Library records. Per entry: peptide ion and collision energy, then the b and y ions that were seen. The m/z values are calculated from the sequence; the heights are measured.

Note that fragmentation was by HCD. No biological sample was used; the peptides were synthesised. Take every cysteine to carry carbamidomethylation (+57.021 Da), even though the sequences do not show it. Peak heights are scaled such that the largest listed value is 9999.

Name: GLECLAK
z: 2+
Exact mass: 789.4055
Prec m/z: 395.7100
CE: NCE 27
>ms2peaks
147.113 / 815 y1,
171.113 / 2344 b2,
218.150 / 1584 y2,
300.155 / 116 b3,
310.657 / 103 y5^2+,
331.234 / 876 y3,
367.199 / 532 y6^2+,
460.186 / 64 b4,
491.265 / 2320 y4,
573.270 / 15 b5,
620.307 / 9999 y5,
733.391 / 46 y6

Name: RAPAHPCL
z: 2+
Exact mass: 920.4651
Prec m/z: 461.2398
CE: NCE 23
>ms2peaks
132.102 / 41 y1,
228.146 / 92 b2,
267.151 / 482 b5^2+,
292.133 / 784 y2,
315.677 / 262 b6^2+,
325.198 / 14 b3,
389.185 / 8427 y3,
395.693 / 2353 b7^2+,
396.235 / 294 b4,
526.244 / 105 y4,
533.294 / 9999 b5,
630.347 / 50 b6,
694.334 / 112 y6,
765.371 / 74 y7

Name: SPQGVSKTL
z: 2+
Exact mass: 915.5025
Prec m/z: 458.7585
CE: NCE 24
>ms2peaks
132.102 / 1455 y1,
185.092 / 3457 b2,
233.150 / 3130 y2,
274.176 / 103 y5^2+,
313.151 / 1177 b3,
342.687 / 168 b7^2+,
361.245 / 1039 y3,
366.716 / 3764 y7^2+,
370.172 / 997 b4,
393.211 / 2627 b8^2+,
415.243 / 9999 y8^2+,
448.277 / 3449 y4,
469.241 / 2656 b5,
547.345 / 1128 y5,
556.273 / 718 b6,
604.366 / 7655 y6,
684.367 / 2885 b7,
732.425 / 3042 y7,
785.415 / 1661 b8,
829.478 / 123 y8

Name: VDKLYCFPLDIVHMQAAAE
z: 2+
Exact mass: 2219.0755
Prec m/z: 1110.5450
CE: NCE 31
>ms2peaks
148.060 / 793 y1,
219.098 / 822 y2,
343.198 / 3213 b3,
361.172 / 1003 y4,
456.282 / 9999 b4,
489.230 / 1382 y5,
619.345 / 4314 b5,
757.330 / 6972 y7,
779.376 / 2851 b6,
800.913 / 1490 b13^2+,
856.398 / 1672 y8,
866.433 / 1061 b14^2+,
926.444 / 3095 b7,
930.463 / 2644 b15^2+,
965.981 / 1936 b16^2+,
969.482 / 1201 y9,
1001.500 / 1625 b17^2+,
1023.497 / 1084 b8,
1037.018 / 944 b18^2+,
1084.509 / 812 y10,
1251.608 / 1864 b10,
1294.646 / 6835 y12,
1364.692 / 993 b11,
1441.714 / 2165 y13,
1463.760 / 1954 b12,
1600.819 / 879 b13,
1601.745 / 2883 y14,
1731.860 / 1177 b14,
1764.808 / 1880 y15

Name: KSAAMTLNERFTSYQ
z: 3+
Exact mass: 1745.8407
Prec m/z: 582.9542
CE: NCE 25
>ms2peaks
147.076 / 8095 y1,
310.140 / 1413 y2,
397.172 / 367 y3,
489.249 / 178 b5,
551.787 / 443 b10^2+,
590.297 / 610 b6,
625.322 / 335 b11^2+,
675.845 / 2418 b12^2+,
703.381 / 234 b7,
719.361 / 5522 b13^2+,
800.893 / 9999 b14^2+,
801.389 / 9359 y6,
1044.474 / 225 y8

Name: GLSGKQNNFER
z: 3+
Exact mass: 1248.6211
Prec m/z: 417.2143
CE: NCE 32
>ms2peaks
171.113 / 3335 b2,
175.119 / 6010 y1,
226.119 / 352 y3^2+,
258.145 / 247 b3,
304.162 / 2834 y2,
451.230 / 4245 y3,
468.238 / 2973 y7^2+,
473.741 / 300 b9^2+,
496.749 / 2048 y8^2+,
540.265 / 5742 y9^2+,
565.273 / 2578 y4,
679.316 / 6982 y5,
807.374 / 9999 y6,
935.469 / 472 y7

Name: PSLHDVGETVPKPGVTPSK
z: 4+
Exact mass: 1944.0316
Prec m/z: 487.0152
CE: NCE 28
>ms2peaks
147.113 / 2688 y1,
185.092 / 2495 b2,
218.121 / 1316 b4^2+,
234.145 / 409 y2,
275.635 / 8720 b5^2+,
298.176 / 424 b3,
304.183 / 590 y9^3+,
325.169 / 4296 b6^2+,
331.198 / 2861 y3,
343.198 / 8974 y7^2+,
353.680 / 972 b7^2+,
407.245 / 881 y8^2+,
418.201 / 3479 b8^2+,
420.891 / 253 b12^3+,
432.245 / 911 y4,
435.235 / 1166 b4,
455.771 / 8632 y9^2+,
468.725 / 5141 b9^2+,
472.249 / 853 b14^3+,
505.306 / 1720 y10^2+,
531.314 / 337 y5,
549.962 / 1108 y16^3+,
550.262 / 4941 b5,
555.830 / 3142 y11^2+,
587.656 / 812 y17^3+,
588.335 / 9584 y6,
616.667 / 4768 y18^3+,
620.351 / 1828 y12^2+,
648.862 / 9999 y13^2+,
685.388 / 9521 y7,
698.396 / 1305 y14^2+,
706.352 / 822 b7,
755.909 / 566 y15^2+,
757.404 / 488 b15^2+,
807.928 / 385 b16^2+,
813.483 / 338 y8,
835.394 / 1229 b8,
910.536 / 2805 y9,
936.442 / 1943 b9,
1035.510 / 1150 b10